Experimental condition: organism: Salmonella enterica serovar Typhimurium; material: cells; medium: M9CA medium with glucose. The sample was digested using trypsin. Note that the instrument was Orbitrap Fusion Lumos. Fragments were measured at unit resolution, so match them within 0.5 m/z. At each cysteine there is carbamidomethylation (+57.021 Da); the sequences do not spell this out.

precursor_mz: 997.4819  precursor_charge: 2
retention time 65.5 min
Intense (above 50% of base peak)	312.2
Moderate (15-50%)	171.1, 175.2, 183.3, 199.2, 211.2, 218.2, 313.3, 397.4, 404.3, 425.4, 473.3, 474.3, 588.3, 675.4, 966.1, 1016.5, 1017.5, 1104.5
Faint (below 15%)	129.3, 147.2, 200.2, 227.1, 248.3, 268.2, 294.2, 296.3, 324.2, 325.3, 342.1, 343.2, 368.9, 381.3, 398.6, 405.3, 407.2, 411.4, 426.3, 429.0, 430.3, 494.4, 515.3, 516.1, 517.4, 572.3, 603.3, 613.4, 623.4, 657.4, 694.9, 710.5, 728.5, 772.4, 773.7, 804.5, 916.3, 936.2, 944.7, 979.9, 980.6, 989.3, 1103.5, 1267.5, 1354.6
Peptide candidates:
#1 TPIISESYSPDESAIADAK, firm, 99%
Mods: none
Molecular formula: C86H136N20O34
Calculated monoisotopic mass: 1992.9528 Da
Matched intensity: 45%
Measured neutral mass: 1992.949 Da
Stretches of unproven order: T1-P2, S5-S7, P10-D11, A16-D17
Peak labels: 312.2: b3 | 199.2: b2 | 218.2: y2 | 404.3: y4 | 1016.5: y10 | 425.4: b4 | 675.4: y7 | 171.1: a2 | 588.3: y6 | 397.4: a4 | 804.5: y8 | 1103.5: y11 | 623.4: b6-H2O | 710.5: b7-H2O | 517.4: y5 | 494.4: b5-H2O | 728.5: b7 | 294.2: b3-H2O | 147.2: y1 | 405.3: y4 isotope | 657.4: y7-H2O | 613.4: a6